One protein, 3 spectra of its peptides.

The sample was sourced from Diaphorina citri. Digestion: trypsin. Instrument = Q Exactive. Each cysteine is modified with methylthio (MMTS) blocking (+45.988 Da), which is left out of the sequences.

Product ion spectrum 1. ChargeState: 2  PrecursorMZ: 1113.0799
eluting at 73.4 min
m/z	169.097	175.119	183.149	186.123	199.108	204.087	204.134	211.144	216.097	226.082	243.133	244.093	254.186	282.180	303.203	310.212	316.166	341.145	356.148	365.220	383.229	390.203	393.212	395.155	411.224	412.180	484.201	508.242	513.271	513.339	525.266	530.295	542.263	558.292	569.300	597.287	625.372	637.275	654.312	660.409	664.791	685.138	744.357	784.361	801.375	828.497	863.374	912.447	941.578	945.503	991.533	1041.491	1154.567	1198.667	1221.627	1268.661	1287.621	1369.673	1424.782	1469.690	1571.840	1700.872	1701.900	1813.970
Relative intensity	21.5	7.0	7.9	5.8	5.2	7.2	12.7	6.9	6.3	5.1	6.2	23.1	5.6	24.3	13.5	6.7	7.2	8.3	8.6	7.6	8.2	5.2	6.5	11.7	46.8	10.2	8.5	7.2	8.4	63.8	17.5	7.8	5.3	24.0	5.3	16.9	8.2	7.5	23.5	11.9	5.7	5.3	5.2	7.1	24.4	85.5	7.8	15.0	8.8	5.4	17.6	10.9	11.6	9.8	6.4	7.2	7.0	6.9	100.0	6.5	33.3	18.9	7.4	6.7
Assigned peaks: y2 at 204.134, y3 at 303.203, y5 at 513.339, y6 at 660.409, y8 at 828.497, y9 at 941.578, y11 at 1198.667, y13 at 1424.782, y14 at 1571.840, y15 at 1700.872, y16 at 1813.970, y18^2 at 991.533, b2 at 244.093, b3 at 341.145, b4 at 412.180, b5 at 525.266, b6 at 654.312, b7 at 801.375, y2-H2O at 186.123, b2-H2O at 226.082, b4-NH3 at 395.155, b5-NH3 at 508.242, b6-NH3 at 637.275, b7-NH3 at 784.361, a2 at 216.097, internal-PA at 169.097, internal-LP-CO at 183.149, internal-LP at 211.144, internal-LE at 243.133, internal-PAL at 282.180, internal-PIV at 310.212, internal-PAF at 316.166, internal-PEE at 356.148, internal-LEF at 390.203, internal-EPAL at 411.224, internal-PEEQ at 484.201, internal-PALEF at 558.292, internal-PEEQL at 597.287, internal-PAFPIV at 625.372
Best match: NEPALEFPEEQLPAFPIVGK
Estimated probability: 0.99
Alternatives: none close

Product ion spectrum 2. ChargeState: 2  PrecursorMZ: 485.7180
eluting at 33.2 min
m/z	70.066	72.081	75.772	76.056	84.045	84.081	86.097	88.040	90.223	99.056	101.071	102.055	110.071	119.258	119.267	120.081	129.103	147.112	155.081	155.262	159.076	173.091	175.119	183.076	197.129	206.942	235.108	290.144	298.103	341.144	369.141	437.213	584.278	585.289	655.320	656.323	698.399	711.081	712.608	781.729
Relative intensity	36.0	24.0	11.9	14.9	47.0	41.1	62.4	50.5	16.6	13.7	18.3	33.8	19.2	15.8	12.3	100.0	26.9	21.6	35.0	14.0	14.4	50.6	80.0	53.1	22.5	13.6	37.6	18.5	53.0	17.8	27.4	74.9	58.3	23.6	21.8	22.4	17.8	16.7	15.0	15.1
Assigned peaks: y1 at 175.119, y2 at 290.144, y3 at 437.213, y4 at 584.278, y5 at 655.320, b2-H2O at 183.076, b3-H2O at 298.103, b4-H2O at 369.141, a1 at 102.055, a2 at 173.091, immonium E-H2O at 84.045, immonium D at 88.040, immonium F at 120.081
Best match: EADAFFDR
Estimated probability: 0.99
Alternatives: none close

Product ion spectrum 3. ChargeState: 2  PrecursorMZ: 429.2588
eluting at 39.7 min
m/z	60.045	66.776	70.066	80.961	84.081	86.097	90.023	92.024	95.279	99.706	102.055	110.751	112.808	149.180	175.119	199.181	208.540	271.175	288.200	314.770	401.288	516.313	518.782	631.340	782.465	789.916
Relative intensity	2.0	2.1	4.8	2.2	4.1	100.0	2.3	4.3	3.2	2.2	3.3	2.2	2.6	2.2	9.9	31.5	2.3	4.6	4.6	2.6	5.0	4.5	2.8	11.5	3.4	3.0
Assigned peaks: y1 at 175.119, y2 at 288.200, y3 at 401.288, y4 at 516.313, y5 at 631.340, y2-NH3 at 271.175, a2 at 199.181, immonium L/I at 86.097
Best match: LIDDIIR
Estimated probability: 0.99
Alternatives: none close

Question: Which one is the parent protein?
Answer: Uncharacterized protein LOC103508110 isoform X1 (LOC103508110, A0A3Q0IR07).

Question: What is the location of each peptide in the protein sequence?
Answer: EADAFFDR (145-152), LIDDIIR (281-287), NEPALEFPEEQLPAFPIVGK (290-309).

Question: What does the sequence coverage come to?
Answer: Coverage by residue: 35 of 459 (8%).